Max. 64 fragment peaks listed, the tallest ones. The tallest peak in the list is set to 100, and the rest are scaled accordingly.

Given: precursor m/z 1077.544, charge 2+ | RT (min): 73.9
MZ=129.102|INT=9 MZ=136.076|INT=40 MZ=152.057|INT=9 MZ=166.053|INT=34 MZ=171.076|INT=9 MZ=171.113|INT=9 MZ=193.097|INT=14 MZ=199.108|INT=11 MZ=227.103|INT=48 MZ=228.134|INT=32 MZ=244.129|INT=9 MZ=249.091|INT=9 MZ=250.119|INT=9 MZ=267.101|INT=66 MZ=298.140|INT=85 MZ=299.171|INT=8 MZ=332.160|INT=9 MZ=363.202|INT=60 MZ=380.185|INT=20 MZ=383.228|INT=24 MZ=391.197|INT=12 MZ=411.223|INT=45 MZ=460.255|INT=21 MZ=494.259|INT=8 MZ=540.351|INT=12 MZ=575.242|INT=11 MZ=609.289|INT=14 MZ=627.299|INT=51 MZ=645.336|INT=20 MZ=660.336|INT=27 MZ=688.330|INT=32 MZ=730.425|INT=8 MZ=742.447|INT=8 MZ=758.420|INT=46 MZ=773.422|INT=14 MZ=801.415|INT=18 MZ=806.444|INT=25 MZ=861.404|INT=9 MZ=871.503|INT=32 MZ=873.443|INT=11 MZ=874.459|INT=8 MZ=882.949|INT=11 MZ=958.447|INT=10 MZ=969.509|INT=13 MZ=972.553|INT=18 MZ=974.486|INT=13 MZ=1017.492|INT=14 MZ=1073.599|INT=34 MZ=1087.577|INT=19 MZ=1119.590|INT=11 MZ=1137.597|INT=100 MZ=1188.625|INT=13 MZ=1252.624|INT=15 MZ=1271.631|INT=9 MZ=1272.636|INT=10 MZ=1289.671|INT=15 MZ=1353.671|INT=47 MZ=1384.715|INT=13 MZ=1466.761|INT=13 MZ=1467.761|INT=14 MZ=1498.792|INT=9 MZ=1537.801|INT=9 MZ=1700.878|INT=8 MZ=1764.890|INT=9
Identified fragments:
immonium Y 136.076
y1 166.053
b2 171.113
int(PE-CO) 199.108
int(PE) 227.103
b3 228.134
y2-H2O 249.091
y2 267.101
int(PEA) 298.140
int(GQI) 299.171
int(PAY) 332.160
a4 363.202
y3 380.185
b4 391.197
int(PEAI) 411.223
int(PAYK) 460.255
int(PEAITD) 627.299
int(PAYKGQ) 645.336
y6-H2O 660.336
b7 688.330
y7-CH4SO 742.447
a8 773.422
b8 801.415
y7 806.444
y16-H2O²⁺ 873.443
y8 969.509
b10 1017.492
y10-CH4SO 1073.599
y10-H2O 1119.590
y10 1137.597
y11-CH4SO 1188.625
y11 1252.624
y12-CH4SO 1289.671
y12 1353.671
y13 1466.761
y13 M+1 1467.761
y14 1537.801
Ranked matches:
#1 LGGYPEAITDPAYKGQILTM[Oxidation] | 99%
PTMs: oxidation on M20
Bonds covered: 13 of 19
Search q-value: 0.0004
Neutral mass: 2153.073 Da
Order not shown by the fragments: L1-G2, P5-E6, P11-A12, K14-I17

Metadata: Sample species: Homo sapiens. Experimental condition: extract: HLA-I bound peptides (immunoprecipitation). Undigested sample; no protease applied. Instrument and fragmentation method: Orbitrap Fusion Lumos, HCD.